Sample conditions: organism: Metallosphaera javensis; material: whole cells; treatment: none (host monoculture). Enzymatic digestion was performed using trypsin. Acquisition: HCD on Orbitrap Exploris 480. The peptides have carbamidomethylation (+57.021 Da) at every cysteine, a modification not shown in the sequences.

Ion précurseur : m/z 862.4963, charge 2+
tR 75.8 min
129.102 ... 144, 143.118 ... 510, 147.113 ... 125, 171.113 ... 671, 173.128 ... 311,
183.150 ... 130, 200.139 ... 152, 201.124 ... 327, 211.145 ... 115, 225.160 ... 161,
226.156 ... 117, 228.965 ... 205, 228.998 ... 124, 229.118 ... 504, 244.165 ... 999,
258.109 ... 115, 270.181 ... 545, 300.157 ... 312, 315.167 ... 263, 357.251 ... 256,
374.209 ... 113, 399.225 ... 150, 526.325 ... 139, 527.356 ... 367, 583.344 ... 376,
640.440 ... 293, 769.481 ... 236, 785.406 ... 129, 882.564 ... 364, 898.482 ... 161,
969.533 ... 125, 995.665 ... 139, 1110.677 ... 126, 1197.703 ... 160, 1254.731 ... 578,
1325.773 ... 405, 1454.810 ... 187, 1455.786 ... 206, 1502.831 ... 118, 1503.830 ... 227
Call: GLVEAGSDILEIGLLPK [very strong, 99%]
Molecular formula: C78H134N18O25
Theoretical neutral mass: 1722.9768 Da
Precursor mass error: +0.8 ppm
Cleavages seen: 13 of 16
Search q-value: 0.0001
Peak assignments:
  129.102 y1-H2O
  143.118 a2
  147.113 y1
  171.113 b2
  183.150 internal-LP-CO
  201.124 internal-VE-CO
  211.145 internal-LP
  226.156 y2-H2O
  229.118 internal-VE
  244.165 y2
  258.109 internal-EAG
  270.181 b3
  300.157 internal-VEA
  357.251 y3
  399.225 b4
  527.356 y5
  640.440 y6
  769.481 y7
  882.564 y8
  1110.677 y10
  1197.703 y11
  1254.731 y12
  1325.773 y13
  1454.810 y14